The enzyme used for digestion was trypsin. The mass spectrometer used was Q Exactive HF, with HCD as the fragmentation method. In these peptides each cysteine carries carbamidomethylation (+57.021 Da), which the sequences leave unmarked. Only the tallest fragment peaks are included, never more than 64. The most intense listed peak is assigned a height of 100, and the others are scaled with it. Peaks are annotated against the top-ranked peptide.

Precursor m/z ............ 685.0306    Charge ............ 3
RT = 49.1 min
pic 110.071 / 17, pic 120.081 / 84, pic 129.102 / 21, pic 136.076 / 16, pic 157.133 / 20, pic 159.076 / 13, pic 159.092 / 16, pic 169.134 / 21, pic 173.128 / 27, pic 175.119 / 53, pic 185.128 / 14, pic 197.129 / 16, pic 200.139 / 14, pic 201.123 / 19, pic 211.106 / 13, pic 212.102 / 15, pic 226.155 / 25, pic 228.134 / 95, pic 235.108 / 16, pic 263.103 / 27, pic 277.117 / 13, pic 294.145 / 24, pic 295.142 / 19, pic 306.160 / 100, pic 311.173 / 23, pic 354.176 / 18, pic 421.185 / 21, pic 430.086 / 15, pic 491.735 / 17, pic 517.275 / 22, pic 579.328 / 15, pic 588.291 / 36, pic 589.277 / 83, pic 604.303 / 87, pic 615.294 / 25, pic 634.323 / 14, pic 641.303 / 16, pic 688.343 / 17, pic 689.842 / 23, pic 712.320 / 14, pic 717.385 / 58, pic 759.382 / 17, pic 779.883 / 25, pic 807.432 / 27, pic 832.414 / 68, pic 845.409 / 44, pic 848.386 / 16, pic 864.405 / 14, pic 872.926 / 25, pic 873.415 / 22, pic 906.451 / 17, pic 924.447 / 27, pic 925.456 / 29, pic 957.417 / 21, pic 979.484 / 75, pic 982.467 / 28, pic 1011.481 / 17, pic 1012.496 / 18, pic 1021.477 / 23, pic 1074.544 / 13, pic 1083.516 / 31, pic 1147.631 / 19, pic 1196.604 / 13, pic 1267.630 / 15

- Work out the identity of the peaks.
  175.119 is y1 +R; 306.160 is y2 +M; 421.185 is y3 +N[Deamidated]; 589.277 is y5 +PA; 295.142 is y5 2+; 688.343 is y6 +V; 759.382 is y7 +A; 906.451 is y8 +F; 1021.477 is y9 +D; 228.134 is b2 +LN; 211.106 is b2-NH3; 200.139 is a2; 354.176 is internal-PQQ; 579.328 is internal-PKPQQ; 120.081 is imm(F)

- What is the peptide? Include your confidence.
  LNLPKPQQIDFAVPAN[Deamidated]MR
Conf.: secure
Not ruled out: none in contention

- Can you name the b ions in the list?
  b2.